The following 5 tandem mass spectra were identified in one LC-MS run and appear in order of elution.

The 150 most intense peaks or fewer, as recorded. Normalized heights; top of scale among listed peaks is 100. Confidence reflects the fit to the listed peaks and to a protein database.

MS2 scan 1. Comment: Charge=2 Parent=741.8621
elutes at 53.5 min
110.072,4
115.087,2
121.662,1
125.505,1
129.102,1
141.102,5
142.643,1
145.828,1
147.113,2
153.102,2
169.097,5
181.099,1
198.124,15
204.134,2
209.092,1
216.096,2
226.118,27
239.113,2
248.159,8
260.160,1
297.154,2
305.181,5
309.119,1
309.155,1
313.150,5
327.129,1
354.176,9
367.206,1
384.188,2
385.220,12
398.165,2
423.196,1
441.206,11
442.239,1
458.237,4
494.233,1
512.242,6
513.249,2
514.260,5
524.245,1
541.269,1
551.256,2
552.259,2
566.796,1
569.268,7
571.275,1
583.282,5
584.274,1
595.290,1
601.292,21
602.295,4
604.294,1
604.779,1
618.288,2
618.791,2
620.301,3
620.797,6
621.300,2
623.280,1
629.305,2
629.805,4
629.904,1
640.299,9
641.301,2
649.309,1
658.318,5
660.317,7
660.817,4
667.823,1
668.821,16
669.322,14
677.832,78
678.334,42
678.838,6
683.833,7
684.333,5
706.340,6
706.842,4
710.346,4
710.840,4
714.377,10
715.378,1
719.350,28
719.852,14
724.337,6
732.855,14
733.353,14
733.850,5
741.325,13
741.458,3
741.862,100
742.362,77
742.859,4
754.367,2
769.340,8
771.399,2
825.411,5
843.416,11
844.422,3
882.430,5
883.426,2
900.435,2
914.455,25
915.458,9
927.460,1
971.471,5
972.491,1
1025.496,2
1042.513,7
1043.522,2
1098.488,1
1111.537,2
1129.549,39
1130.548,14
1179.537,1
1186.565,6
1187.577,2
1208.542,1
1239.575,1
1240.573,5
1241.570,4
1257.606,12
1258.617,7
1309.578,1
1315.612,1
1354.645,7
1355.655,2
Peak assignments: imm. H at 110.072 | y1-H2O at 129.102 | y1 at 147.113 | a2 at 198.124 | internal-QS at 216.096 | b2 at 226.118 | internal-HT at 239.113 | y2 at 248.159 | internal-PQS at 313.150 | b3 at 354.176 | y3-H2O at 367.206 | y3 at 385.220 | b4-H2O at 423.196 | b4 at 441.206 | internal-PQSQA at 512.242 | internal-PQSQA 13C at 513.249 | y4 at 514.260 | a5 at 541.269 | b5-H2O at 551.256 | b5 at 569.268 | y5-H2O at 583.282 | y5-NH3 at 584.274 | y5 at 601.292 | y5 13C at 602.295 | b11^2 at 618.288 | b11^2 13C at 618.791 | y11-H2O^2 at 620.301 | y11-NH3^2 at 620.797 | y11-NH3^2 13C at 621.300 | b6-NH3 at 623.280 | y11^2 at 629.305 | b6 at 640.299 | b6 13C at 641.301 | y12^2 at 677.832 | y12^2 13C at 678.334 | y12^2 13C2 at 678.838 | y6 at 714.377 | y6 13C at 715.378 | parent-H2O^2 at 732.855 | parent-H2O^2 13C at 733.353 | parent-H2O^2 13C2 at 733.850 | parent^2 at 741.862 | parent^2 13C at 742.362 | parent^2 13C2 at 742.859 | b7 at 769.340 | y7-H2O at 825.411 | y7 at 843.416 | y7 13C at 844.422 | b8 at 882.430 | b8 13C at 883.426 | y8 at 914.455 | y8 13C at 915.458 | y9-NH3 at 1025.496 | y9 at 1042.513 | y9 13C at 1043.522 | b10 at 1098.488 | y10-H2O at 1111.537 | y10 at 1129.549 | y10 13C at 1130.548 | y11-H2O at 1239.575 | y11-NH3 at 1240.573 | y11-NH3 13C at 1241.570 | y11 at 1257.606 | y11 13C at 1258.617 | y12 at 1354.645 | y12 13C at 1355.655
Peptide call: [Carbamidomethyl]-APQSQAEISEHTK
Reliability: 85%

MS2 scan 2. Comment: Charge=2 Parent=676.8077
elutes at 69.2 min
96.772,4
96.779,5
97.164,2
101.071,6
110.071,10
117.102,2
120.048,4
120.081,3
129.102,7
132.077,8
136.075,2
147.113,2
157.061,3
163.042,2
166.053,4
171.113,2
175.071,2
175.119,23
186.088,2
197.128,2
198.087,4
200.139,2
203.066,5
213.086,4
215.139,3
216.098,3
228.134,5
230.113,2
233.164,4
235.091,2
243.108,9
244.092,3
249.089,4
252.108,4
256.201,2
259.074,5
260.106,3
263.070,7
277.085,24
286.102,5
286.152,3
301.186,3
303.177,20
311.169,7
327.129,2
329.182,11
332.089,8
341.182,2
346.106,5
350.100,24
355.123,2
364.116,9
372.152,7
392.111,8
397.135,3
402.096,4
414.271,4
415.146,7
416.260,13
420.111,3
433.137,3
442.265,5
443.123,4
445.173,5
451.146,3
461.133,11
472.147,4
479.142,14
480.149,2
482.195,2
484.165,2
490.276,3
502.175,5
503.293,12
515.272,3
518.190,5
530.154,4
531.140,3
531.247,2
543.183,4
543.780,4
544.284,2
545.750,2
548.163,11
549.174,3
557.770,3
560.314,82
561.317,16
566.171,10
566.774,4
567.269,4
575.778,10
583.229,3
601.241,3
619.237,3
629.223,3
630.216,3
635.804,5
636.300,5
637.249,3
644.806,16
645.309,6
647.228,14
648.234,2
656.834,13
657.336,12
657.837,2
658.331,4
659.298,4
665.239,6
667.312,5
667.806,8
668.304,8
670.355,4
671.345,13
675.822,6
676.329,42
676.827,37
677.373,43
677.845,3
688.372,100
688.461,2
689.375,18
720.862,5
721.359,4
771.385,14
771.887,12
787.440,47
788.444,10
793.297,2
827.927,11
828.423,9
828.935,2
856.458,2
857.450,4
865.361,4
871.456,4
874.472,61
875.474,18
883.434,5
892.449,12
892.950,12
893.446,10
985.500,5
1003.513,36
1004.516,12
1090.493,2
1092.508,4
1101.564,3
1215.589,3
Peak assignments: imm. Q at 101.071 | a2 at 175.071 | y1 at 175.119 | internal-QG at 186.088 | internal-VQ-CO at 200.139 | b2 at 203.066 | internal-VQ at 228.134 | internal-M[Oxidation]E-CO at 249.089 | internal-M[Oxidation]E-H2O at 259.074 | internal-DM[Oxidation] at 263.070 | internal-M[Oxidation]E at 277.085 | b3-CH4SO at 286.102 | y2-NH3 at 286.152 | y2 at 303.177 | internal-SIQ-H2O at 311.169 | internal-SIQ at 329.182 | b3-H2O at 332.089 | internal-M[Oxidation]ES-H2O at 346.106 | b3 at 350.100 | internal-M[Oxidation]ES at 364.116 | internal-DM[Oxidation]E at 392.111 | b4-CH4SO at 415.146 | y3 at 416.260 | a4 at 451.146 | b4-H2O at 461.133 | b4 at 479.142 | b4 13C at 480.149 | b5-CH4SO at 502.175 | y4 at 503.293 | y10-CH4SO^2 at 543.780 | y10-CH4SO^2 13C at 544.284 | b5-H2O at 548.163 | y5 at 560.314 | y5 13C at 561.317 | b5 at 566.171 | y10-H2O^2 at 566.774 | y10-NH3^2 at 567.269 | y10^2 at 575.778 | b6-CH4SO at 601.241 | a6 at 637.249 | parent-CH4SO^2 at 644.806 | parent-CH4SO^2 13C at 645.309 | b6-H2O at 647.228 | b6-H2O 13C at 648.234 | b6 at 665.239 | parent-H2O^2 at 667.806 | parent-H2O^2 13C at 668.304 | y6-H2O at 670.355 | y6-NH3 at 671.345 | y6 at 688.372 | y6 13C at 689.375 | y7 at 787.440 | y7 13C at 788.444 | b7 at 793.297 | y8-H2O at 856.458 | y8-NH3 at 857.450 | y8 at 874.472 | y8 13C at 875.474 | y9-H2O at 985.500 | y9 at 1003.513 | y9 13C at 1004.516
Peptide call: SDM[Oxidation]ESVQGSIQR
Reliability: 99%

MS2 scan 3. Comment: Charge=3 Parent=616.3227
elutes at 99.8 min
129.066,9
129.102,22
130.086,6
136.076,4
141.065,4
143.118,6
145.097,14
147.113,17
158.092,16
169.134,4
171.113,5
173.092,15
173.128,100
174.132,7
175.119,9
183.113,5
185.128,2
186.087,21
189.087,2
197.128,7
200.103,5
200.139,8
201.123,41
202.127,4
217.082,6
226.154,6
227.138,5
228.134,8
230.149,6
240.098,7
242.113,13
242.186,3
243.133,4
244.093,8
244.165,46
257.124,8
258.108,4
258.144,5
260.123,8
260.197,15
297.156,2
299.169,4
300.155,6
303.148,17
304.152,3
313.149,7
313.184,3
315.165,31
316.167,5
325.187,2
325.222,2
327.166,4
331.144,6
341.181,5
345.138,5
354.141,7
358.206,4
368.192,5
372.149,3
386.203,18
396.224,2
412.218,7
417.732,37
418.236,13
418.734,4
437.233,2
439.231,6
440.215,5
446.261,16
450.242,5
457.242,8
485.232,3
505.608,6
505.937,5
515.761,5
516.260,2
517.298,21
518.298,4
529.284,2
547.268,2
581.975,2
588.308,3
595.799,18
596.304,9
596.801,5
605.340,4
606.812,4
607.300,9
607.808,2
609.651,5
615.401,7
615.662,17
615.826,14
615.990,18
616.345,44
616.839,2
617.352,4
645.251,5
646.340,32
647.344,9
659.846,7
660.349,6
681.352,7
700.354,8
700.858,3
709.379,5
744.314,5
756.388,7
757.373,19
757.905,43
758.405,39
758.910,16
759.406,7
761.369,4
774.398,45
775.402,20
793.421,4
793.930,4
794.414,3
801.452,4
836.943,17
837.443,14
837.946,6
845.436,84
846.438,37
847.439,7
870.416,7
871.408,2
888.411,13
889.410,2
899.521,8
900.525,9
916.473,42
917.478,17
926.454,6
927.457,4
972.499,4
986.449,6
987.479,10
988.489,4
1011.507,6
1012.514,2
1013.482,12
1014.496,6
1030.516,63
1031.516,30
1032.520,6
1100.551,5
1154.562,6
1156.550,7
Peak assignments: a2 at 145.097 | y1-NH3 at 158.092 | b2 at 173.092 | y1 at 175.119 | b3-H2O at 242.113 | b3 at 260.123 | b4-H2O at 313.149 | b9-H2O^2 at 396.224 | y6^2 at 417.732 | y6^2 13C at 418.236 | y6^2 13C2 at 418.734 | y3 at 450.242 | y14^3 at 529.284 | y9^2 at 547.268 | y16^3 at 581.975 | y10^2 at 595.799 | y10^2 13C at 596.304 | y10^2 13C2 at 596.801 | parent-H2O^3 at 609.651 | parent^3 at 615.662 | y11^2 at 659.846 | y11^2 13C at 660.349 | y12^2 at 709.379 | y13^2 at 757.905 | y13^2 13C at 758.405 | y13^2 13C2 at 758.910 | y13^2 13C3 at 759.406 | y14^2 at 793.421 | y15^2 at 836.943 | y15^2 13C at 837.443 | y15^2 13C2 at 837.946 | b11 at 1011.507 | b11 13C at 1012.514
Peptide call: TASAPVKPGSDLRDQFR as its M+2 isotope
Reliability: 90%

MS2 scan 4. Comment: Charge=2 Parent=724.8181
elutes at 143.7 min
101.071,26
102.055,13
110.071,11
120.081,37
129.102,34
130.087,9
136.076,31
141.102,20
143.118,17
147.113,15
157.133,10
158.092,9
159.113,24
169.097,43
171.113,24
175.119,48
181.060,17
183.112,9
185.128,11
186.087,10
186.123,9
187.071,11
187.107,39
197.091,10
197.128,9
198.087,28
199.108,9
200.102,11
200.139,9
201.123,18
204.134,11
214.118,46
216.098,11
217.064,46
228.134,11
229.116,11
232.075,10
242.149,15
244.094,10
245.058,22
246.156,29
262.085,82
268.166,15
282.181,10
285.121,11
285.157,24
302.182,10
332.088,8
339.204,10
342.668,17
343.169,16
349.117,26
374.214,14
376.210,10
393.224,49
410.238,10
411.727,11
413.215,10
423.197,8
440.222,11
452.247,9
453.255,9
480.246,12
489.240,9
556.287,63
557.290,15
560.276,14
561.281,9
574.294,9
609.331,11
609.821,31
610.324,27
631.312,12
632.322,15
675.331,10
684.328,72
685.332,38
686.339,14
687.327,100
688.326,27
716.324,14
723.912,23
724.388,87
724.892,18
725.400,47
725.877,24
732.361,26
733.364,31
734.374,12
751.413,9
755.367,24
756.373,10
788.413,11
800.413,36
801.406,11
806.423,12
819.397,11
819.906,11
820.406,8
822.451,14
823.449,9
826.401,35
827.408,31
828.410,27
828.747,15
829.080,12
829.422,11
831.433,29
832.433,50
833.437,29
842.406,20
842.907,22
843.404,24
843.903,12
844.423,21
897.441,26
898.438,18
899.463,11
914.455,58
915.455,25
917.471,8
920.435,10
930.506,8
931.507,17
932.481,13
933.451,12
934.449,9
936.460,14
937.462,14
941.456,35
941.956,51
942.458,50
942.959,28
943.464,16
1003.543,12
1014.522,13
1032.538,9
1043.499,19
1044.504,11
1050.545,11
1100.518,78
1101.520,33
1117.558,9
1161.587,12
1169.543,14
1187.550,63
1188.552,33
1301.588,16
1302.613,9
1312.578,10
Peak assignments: imm. E at 102.055 | imm. F at 120.081 | imm. Y at 136.076 | y1-NH3 at 158.092 | y1 at 175.119 | b2-CH4SO at 198.087 | b2-NH3 at 245.058 | y2 at 246.156 | b2 at 262.085 | b3-CH4SO at 285.121 | b3-NH3 at 332.088 | b3 at 349.117 | y3 at 393.224 | y4 at 556.287 | y4 13C at 557.290 | y5 at 687.327 | y5 13C at 688.326 | y6 at 800.413 | y7 at 914.455 | y7 13C at 915.455 | y8 at 1043.499 | y8 13C at 1044.504 | y9 at 1100.518 | y9 13C at 1101.520 | y10-H2O at 1169.543 | y10 at 1187.550 | y10 13C at 1188.552 | y11 at 1301.588
Peptide call: M[Oxidation]NSGENIMYFAR
Reliability: 99%

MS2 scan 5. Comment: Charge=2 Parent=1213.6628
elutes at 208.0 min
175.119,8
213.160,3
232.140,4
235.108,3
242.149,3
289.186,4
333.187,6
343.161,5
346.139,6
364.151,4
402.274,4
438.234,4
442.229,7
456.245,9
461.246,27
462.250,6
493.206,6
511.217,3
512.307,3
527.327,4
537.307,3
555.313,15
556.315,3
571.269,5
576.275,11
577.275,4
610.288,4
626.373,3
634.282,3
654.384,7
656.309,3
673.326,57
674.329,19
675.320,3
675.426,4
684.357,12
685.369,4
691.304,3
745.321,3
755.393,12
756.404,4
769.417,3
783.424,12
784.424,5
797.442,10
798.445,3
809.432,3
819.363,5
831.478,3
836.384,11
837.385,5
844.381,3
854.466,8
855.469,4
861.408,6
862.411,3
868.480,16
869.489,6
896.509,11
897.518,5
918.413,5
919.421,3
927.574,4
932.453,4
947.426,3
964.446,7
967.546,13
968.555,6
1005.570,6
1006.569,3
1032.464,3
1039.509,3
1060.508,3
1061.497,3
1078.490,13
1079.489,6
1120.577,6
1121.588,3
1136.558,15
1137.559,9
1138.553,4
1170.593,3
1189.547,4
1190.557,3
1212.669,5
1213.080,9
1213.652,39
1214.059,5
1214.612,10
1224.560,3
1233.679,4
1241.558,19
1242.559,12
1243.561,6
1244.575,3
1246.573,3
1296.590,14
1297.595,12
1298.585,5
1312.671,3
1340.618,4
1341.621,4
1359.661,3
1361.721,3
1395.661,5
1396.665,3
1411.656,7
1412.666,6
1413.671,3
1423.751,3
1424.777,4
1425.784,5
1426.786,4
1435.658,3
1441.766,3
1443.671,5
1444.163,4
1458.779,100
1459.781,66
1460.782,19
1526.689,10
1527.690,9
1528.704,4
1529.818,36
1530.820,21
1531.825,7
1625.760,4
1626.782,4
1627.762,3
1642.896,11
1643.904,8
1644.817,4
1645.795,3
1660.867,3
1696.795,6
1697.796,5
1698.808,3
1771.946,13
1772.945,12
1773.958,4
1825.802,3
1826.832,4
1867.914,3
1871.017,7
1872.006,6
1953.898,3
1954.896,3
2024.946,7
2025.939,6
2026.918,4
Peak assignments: b2 at 213.160 | y3 at 289.186 | internal-VAGD at 343.161 | y4 at 402.274 | b5-H2O at 438.234 | b5 at 456.245 | b6-H2O at 537.307 | b6 at 555.313 | b6 13C at 556.315 | b7 at 654.384 | b8 at 783.424 | b8 13C at 784.424 | b9 at 896.509 | b9 13C at 897.518 | b10 at 967.546 | b10 13C at 968.555 | y12 at 1120.577 | y12 13C at 1121.588 | y13 at 1233.679 | y14 at 1361.721 | y15-NH3 at 1441.766 | y15 at 1458.779 | y15 13C at 1459.781 | y15 13C2 at 1460.782 | y16 at 1529.818 | y16 13C at 1530.820 | y16 13C2 at 1531.825 | y17 at 1642.896 | y17 13C at 1643.904 | y18 at 1771.946 | y18 13C at 1772.945 | y18 13C2 at 1773.958 | y19 at 1871.017 | y19 13C at 1872.006
Peptide call: LVAGDVVELAPQLDSSGVSSVLAAK as its M+1 isotope
Reliability: 99%

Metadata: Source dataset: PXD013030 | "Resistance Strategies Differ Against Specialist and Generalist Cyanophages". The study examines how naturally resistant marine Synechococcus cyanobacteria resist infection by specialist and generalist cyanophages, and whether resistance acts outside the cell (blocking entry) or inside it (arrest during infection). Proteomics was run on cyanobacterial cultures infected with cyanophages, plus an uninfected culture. Sample details: organism: Synechococcus; treatment: cyanophage infection. The protein sample was treated with trypsin for digestion. Acquisition: HCD on Q Exactive.